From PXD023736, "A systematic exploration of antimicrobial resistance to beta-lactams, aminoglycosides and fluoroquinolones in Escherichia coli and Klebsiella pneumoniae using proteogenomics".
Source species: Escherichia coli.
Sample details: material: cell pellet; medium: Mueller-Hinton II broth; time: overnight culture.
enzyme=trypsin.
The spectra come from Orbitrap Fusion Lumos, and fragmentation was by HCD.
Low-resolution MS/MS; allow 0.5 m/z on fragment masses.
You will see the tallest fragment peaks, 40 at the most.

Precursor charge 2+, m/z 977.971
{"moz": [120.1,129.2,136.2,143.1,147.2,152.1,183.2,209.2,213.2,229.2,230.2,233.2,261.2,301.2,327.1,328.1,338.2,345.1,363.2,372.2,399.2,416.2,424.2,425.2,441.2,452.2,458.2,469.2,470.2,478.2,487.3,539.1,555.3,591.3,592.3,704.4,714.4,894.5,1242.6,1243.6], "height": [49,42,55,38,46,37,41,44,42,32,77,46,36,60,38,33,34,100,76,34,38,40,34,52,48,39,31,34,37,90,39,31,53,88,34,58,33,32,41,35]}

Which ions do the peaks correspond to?
120.1 (imm(F)), 143.1 (b2+), 147.2 (y1+), 229.2 (a3+), 363.2 (y3+), 372.2 (b4+), 469.2 (b5-H2O+), 478.2 (y4+), 487.3 (b5+), 591.3 (y5+), 592.3 (y5+ 13C), 704.4 (y6+), 894.5 (y7+), 1242.6 (y10+), 1243.6 (y10+ 13C)

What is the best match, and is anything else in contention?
{"AANDDLLNSFW[Trp->Kynurenin]LLDSEK": "90%"}

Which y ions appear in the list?
y1, y3, y4, y5, y6, y7 and y10.

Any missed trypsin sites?
None were missed.

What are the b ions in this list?
b2, b4 and b5.

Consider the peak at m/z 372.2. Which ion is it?
m/z: 372.2 | Ion: b4+ | Description: the first 4 residues (AAND), charge 1+